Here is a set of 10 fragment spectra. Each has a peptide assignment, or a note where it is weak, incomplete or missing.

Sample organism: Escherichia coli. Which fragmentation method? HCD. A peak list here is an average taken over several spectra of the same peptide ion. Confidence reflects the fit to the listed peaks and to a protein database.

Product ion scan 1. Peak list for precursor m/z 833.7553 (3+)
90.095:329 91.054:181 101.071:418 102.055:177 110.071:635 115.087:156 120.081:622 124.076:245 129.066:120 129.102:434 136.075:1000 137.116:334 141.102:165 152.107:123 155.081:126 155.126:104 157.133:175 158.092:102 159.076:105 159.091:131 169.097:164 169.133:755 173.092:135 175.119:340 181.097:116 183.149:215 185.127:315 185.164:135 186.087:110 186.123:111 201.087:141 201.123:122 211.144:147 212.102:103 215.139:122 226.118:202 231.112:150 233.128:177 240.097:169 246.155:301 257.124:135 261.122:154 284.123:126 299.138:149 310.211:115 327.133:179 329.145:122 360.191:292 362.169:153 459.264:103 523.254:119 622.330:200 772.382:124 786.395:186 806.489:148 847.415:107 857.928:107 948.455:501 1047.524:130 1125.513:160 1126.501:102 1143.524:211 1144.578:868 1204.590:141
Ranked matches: {"AEQQLDK[Carbamidomethyl]DSAIVPVYYYVNAR": "70%", "AEQQLDKD[Carbamidomethyl]SAIVPVYYYVNAR": "15%", "AEQQLD[Carbamidomethyl]KDSAIVPVYYYVNAR": "15%"}
Protein match: Periplasmic oligopeptide-binding protein OppA (oppA, P23843) | Taxon: Escherichia coli
Fragment assignments, taking the likeliest candidate: y1 at 175.119 | y2 at 246.155 | y4 at 459.264 | y5 at 622.330 | y7 at 948.455 | y8 at 1047.524 | y9 at 1144.578 | b2 at 201.087 | b3 at 329.145 | b10 at 1143.524 | b15²⁺ at 857.928 | y1-NH3 at 158.092 | b10-H2O at 1125.513 | b10-NH3 at 1126.501 | a2 at 173.092 | int(IVP) at 310.211 | int(PVY) at 360.191 | int(PVYY) at 523.254 | imm Q at 101.071 | imm E at 102.055 | imm Y at 136.075

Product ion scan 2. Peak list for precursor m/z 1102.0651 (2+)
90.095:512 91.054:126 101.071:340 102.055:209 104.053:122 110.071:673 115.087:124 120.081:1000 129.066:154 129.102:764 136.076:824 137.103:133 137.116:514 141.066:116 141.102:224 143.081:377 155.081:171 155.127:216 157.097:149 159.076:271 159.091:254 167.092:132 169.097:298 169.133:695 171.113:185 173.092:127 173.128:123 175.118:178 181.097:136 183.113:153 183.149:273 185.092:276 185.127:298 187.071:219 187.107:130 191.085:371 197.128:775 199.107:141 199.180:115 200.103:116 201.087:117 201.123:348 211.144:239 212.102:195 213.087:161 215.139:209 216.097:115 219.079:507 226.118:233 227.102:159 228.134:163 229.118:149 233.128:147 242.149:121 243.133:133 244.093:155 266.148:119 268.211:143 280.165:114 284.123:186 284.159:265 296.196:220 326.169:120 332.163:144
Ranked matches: {"SMISPVVC[Carbamidomethyl]SNIDDFSGLIIK[Label:13C(6)15N(2)]": "60%", "another sequence or form": "40%"}
Fragment assignments: y1 at 155.127 | y2 at 268.211 | b2 at 219.079 | b3 at 332.163 | y1-H2O at 137.116 | a2 at 191.085 | imm M at 104.053 | imm F at 120.081

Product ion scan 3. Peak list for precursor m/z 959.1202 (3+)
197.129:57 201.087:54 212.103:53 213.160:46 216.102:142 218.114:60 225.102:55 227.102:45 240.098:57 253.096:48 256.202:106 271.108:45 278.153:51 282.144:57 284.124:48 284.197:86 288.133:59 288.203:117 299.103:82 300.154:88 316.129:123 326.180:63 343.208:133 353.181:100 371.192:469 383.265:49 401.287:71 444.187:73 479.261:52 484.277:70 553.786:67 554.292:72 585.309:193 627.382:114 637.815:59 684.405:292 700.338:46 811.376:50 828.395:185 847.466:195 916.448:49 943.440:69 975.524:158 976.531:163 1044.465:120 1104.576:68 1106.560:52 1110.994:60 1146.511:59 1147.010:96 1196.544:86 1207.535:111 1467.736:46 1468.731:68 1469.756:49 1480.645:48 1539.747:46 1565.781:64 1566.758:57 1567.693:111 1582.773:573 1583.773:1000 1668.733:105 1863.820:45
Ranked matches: {"AEK[Carbamyl]LVAMGGIGHTSC[Carbamidomethyl]LYTDQDNQPAR": "90%", "[Carbamyl]-AEKLVAMGGIGHTSC[Carbamidomethyl]LYTDQDNQPAR": "5%"}
Formula: C119H191N37O42S2 | Theoretical neutral mass: 2874.3389 Da | Protein match: Bifunctional aldehyde-alcohol dehydrogenase AdhE (adhE, P0A9Q7) | Taxon: Escherichia coli
Fragment assignments, taking the likeliest candidate: y3 at 343.208 | y5 at 585.309 | y6 at 700.338 | y7 at 828.395 | y9 at 1044.465 | y10 at 1207.535 | y12 at 1480.645 | y13 at 1567.693 | y14 at 1668.733 | y20²⁺ at 1110.994 | y21²⁺ at 1146.511 | b2 at 201.087 | b17²⁺ at 916.448 | y3-NH3 at 326.180 | y7-NH3 at 811.376 | int(LVA) at 284.197 | y21²⁺ isotope at 1147.010

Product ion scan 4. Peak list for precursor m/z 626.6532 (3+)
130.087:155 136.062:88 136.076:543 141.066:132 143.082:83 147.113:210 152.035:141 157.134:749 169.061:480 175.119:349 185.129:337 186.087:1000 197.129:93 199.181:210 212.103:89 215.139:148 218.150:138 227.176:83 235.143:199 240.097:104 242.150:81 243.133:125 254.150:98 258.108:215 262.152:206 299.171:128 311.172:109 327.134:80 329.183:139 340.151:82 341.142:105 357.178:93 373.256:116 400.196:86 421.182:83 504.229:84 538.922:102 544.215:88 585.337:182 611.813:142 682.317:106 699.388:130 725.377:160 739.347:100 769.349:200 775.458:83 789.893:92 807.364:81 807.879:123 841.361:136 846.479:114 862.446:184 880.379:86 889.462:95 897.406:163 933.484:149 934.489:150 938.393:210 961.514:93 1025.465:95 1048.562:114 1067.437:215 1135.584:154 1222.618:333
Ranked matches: {"GQIEGAVSSSDASTEKLK[Propionamide]": "60%", "another sequence or form": "40%"}
Fragment assignments: y1 at 218.150 | b2 at 186.087 | b3 at 299.171 | b2-NH3 at 169.061

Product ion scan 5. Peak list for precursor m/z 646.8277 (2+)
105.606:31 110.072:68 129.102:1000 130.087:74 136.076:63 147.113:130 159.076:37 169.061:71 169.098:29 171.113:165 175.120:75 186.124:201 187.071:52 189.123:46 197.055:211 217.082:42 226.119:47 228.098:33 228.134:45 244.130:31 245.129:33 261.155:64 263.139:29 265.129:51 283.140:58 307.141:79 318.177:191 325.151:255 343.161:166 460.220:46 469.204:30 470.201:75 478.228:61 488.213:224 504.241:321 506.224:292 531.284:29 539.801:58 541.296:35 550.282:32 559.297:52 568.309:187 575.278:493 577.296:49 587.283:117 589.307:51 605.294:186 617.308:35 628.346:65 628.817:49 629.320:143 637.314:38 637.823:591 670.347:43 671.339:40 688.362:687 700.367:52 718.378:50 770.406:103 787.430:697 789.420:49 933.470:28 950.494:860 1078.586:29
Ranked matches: {"[Acetyl]-DGKYVLAGEGNK": "99%"}
Formula: C56H89N15O20 | Theoretical neutral mass: 1291.6408 Da | Protein match: Enolase (eno, P0A6P9) | Taxon: Escherichia coli
Fragment assignments: y1 at 147.113 | y2 at 261.155 | y3 at 318.177 | y5 at 504.241 | y6 at 575.278 | y7 at 688.362 | y8 at 787.430 | y9 at 950.494 | y10 at 1078.586 | y10²⁺ at 539.801 | y11²⁺ at 568.309 | b3 at 343.161 | b4 at 506.224 | b5 at 605.294 | b6 at 718.378 | b7 at 789.420 | y1-H2O at 129.102 | y1-NH3 at 130.087 | y2-NH3 at 244.130 | y7-H2O at 670.347 | y7-NH3 at 671.339 | y8-NH3 at 770.406 | y9-NH3 at 933.470 | y10-NH3²⁺ at 531.284 | b2-H2O at 197.055 | b3-H2O at 325.151 | b4-H2O at 488.213 | b5-H2O at 587.283 | b6-H2O at 700.367 | a2 at 187.071 | a4 at 478.228 | a5 at 577.296 | precursor-H2O²⁺ at 637.823 | int(GK) at 186.124 | int(YV) at 263.139 | imm Y at 136.076

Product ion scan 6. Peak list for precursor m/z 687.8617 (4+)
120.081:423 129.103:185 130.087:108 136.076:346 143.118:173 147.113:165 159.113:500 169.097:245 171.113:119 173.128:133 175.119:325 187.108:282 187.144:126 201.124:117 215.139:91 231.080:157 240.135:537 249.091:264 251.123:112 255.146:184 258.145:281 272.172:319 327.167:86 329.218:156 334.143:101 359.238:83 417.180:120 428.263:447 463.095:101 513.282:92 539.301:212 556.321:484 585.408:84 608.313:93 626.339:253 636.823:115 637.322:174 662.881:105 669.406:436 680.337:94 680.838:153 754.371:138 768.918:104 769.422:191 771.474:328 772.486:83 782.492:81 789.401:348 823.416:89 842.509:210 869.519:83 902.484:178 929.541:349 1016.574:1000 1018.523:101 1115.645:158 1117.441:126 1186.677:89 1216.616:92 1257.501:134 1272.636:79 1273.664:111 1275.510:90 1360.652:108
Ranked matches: {"AVAANKRSVMTLFSGPTDIYSHQVR": "90%"}
Formula: C120H194N36O36S | Theoretical neutral mass: 2747.4177 Da | Protein match: Stringent starvation protein A (sspA, P0ACA3) | Taxon: Escherichia coli
Fragment assignments: y1 at 175.119 | y4 at 539.301 | y5 at 626.339 | y6 at 789.401 | y7 at 902.484 | y10²⁺ at 608.313 | y11 at 1272.636 | y11²⁺ at 636.823 | y12²⁺ at 680.337 | b2 at 171.113 | a2 at 143.118 | imm F at 120.081 | imm Y at 136.076 | y11²⁺ isotope at 637.322 | y12²⁺ isotope at 680.838

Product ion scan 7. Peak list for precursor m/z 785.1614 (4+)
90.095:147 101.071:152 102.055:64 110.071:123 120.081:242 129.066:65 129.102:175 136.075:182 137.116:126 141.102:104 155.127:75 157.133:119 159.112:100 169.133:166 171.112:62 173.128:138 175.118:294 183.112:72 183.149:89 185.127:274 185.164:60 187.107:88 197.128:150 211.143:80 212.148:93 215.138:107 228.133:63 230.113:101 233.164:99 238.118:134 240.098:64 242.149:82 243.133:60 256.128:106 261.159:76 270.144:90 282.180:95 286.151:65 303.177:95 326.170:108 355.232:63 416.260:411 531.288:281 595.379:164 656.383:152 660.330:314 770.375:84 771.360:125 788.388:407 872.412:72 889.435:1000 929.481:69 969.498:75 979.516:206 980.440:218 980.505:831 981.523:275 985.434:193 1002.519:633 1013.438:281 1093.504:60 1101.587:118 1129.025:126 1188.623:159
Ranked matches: {"MVVTASSVEQNLK[Label:13C(6)15N(2)]DAPASISVITQEDLQR": "90%"}
Formula: C126[13C]6H225N35[15N]2O48S | Theoretical neutral mass: 3136.6165 Da | Protein match: Colicin I receptor (cirA, P17315) | Taxon: Escherichia coli
Fragment assignments: y1 at 175.118 | y2 at 303.177 | y3 at 416.260 | y4 at 531.288 | y5 at 660.330 | y6 at 788.388 | y7 at 889.435 | y8 at 1002.519 | y9 at 1101.587 | y10 at 1188.623 | y2-NH3 at 286.151 | y6-H2O at 770.375 | y6-NH3 at 771.360 | y7-NH3 at 872.412 | int(PAS-H2O) at 238.118 | int(PAS) at 256.128 | imm Q at 101.071 | imm E at 102.055

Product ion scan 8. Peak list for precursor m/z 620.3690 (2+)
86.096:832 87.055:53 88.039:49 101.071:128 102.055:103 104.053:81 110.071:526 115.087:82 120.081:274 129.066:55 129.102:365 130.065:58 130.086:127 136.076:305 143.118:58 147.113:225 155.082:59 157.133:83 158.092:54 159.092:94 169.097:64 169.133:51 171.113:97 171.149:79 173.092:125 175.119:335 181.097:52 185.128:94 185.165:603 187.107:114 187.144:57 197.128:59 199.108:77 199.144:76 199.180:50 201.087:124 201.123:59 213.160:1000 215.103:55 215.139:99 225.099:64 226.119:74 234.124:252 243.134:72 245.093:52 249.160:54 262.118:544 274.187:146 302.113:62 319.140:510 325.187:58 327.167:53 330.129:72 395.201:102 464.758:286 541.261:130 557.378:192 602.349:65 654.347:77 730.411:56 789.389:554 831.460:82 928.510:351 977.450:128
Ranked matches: {"VLVPTQE[Methyl]AIQK": "99%"}
Formula: C56H98N14O17 | Theoretical neutral mass: 1238.7234 Da | Protein match: Isocitrate lyase (aceA, P0A9G6) | Taxon: Escherichia coli
Fragment assignments: y1 at 147.113 | y5 at 602.349 | y6 at 730.411 | y7 at 831.460 | y8 at 928.510 | y8²⁺ at 464.758 | b2 at 213.160 | y1-H2O at 129.102 | y1-NH3 at 130.086 | a2 at 185.165 | int(PTQ) at 327.167 | int(PTQE[Methyl]A) at 541.261 | int(PTQE[Methyl]AI) at 654.347 | imm L/I at 86.096 | imm Q at 101.071

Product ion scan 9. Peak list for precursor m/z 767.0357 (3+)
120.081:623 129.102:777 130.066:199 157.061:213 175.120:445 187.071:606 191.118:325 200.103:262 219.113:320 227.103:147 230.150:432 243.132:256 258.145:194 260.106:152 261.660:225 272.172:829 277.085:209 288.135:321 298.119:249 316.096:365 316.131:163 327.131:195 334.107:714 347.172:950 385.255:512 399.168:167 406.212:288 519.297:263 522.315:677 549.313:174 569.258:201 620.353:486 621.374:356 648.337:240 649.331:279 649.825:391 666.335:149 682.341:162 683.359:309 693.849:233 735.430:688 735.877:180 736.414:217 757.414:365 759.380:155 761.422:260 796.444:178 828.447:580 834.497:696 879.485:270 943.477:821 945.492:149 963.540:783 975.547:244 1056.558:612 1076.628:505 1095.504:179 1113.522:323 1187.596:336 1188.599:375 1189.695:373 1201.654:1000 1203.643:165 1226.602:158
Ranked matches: {"YDIRSDFAQM[Oxidation]LDAHANFLR": "90%"}
Formula: C101H151N29O31S | Theoretical neutral mass: 2298.0852 Da | Protein match: Peptidoglycan-associated lipoprotein (pal, P0A912) | Taxon: Escherichia coli
Fragment assignments: y1 at 175.120 | y4 at 549.313 | y5 at 620.353 | y6 at 757.414 | y7 at 828.447 | y8 at 943.477 | y9 at 1056.558 | y11²⁺ at 666.335 | y7-NH3²⁺ at 406.212 | imm F at 120.081

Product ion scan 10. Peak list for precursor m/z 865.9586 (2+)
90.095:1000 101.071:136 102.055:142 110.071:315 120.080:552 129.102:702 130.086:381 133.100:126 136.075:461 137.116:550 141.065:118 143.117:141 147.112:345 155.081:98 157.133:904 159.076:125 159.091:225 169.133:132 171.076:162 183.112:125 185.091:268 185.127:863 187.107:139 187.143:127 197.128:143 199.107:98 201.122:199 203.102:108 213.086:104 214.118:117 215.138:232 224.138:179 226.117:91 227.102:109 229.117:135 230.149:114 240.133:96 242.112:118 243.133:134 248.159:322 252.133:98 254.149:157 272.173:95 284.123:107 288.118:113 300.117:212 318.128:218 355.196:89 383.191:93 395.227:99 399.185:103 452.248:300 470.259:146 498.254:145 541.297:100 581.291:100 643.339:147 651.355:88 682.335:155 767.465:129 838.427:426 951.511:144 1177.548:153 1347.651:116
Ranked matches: {"KVGVGLGTNYEEWLR[Label:13C(6)15N(4)]": "60%", "another sequence or form": "40%"}
Fragment assignments: y1 at 185.127 | y9 at 1177.548 | y11 at 1347.651 | imm E at 102.055 | imm Y at 136.075 | imm W at 159.091